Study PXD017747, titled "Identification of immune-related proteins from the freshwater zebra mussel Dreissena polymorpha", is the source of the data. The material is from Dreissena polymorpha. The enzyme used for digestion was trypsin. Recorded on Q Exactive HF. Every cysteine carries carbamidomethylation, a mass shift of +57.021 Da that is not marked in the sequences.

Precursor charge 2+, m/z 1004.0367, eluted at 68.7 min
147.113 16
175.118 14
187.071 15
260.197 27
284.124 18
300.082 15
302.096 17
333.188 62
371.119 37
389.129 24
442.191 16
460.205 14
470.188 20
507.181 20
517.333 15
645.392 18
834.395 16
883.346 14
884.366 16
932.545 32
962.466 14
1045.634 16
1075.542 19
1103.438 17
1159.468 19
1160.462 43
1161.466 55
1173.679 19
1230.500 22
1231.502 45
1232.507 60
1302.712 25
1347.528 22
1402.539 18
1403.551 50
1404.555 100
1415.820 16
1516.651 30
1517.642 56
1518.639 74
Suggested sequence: KDGQYLEQISSIQSGIIK (prob. 0.90)
Mods: none; Explained intensity: 22%; Bond coverage: 9 of 17; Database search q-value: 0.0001; From protein: Uncharacterized protein (DPMN_187041, A0A9D4I8P9)
Peaks accounted for:
  147.113 y(1)+
  260.197 y(2)+
  284.124 b(3)-NH3+
  517.333 y(5)+
  645.392 y(6)+
  834.395 b(7)+
  932.545 y(9)+
  962.466 b(8)+
  1045.634 y(10)+
  1075.542 b(9)+
  1173.679 y(11)+
  1302.712 y(12)+
  1415.820 y(13)+